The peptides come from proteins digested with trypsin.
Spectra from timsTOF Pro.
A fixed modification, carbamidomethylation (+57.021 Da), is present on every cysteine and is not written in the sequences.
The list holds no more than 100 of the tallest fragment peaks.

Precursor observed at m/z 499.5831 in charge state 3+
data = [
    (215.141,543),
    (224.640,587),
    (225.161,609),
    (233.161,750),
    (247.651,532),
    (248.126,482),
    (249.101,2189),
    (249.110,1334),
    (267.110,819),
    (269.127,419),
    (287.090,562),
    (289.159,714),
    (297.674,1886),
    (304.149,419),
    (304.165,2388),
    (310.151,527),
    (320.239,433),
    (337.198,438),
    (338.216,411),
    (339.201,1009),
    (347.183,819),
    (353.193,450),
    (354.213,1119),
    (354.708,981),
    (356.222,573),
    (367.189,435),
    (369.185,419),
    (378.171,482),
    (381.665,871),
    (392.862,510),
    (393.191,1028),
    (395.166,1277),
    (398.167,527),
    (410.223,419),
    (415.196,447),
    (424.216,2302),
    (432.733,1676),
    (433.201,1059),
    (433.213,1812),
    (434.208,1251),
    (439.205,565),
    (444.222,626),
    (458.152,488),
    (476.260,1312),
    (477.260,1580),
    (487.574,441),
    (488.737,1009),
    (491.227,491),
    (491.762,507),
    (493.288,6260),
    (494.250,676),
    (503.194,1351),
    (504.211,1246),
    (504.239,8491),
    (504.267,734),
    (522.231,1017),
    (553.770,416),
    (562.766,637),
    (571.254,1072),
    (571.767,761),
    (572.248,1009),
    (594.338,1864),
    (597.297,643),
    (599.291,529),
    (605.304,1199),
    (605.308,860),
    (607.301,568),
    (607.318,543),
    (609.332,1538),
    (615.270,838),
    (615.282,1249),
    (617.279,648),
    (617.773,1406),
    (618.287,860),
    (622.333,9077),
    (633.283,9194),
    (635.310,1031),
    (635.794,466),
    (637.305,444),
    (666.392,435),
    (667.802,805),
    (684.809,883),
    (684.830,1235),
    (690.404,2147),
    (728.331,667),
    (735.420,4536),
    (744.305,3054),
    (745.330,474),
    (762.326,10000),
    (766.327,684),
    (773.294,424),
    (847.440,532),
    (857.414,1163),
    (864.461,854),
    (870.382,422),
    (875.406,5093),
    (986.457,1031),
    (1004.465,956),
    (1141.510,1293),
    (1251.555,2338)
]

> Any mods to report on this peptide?
No reportable modification.

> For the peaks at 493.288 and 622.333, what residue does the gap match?
Delta = 129.045; match: glutamate (E) (residue mass 129.043).

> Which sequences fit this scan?
KVQHELEEAEER, high, 99%

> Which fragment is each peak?
267.11 HE internal | 304.17 y2+ | 338.22 b3-H2O+ | 339.20 b3-NH3+ | 356.22 b3+ | 381.67 y6++ | 395.17 QHE internal | 415.20 y3-H2O+ | 424.22 b7-NH3++ | 432.73 b7++ | 433.20 y3+ | 476.26 b4-NH3+ | 488.74 b8-NH3++ | 493.29 b4+ | 504.24 y4+ | 571.25 y9++ | 594.34 a5+ | 597.30 b10++ | 605.30 b5-NH3+ | 615.27 y5-H2O+ | 622.33 b5+ | 633.28 y5+ | 684.83 y11++ | 735.42 b6+ | 744.31 y6-H2O+ | 762.33 y6+ | 847.44 b7-NH3+ | 857.41 y7-H2O+ | 864.46 b7+ | 875.41 y7+ | 986.46 y8-H2O+ | 1004.47 y8+ | 1141.51 y9+ | 1251.56 y10-H2O+

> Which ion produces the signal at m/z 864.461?
The m/z 864.461 peak is b7+, meaning the first 7 residues (KVQHELE), charge 1+.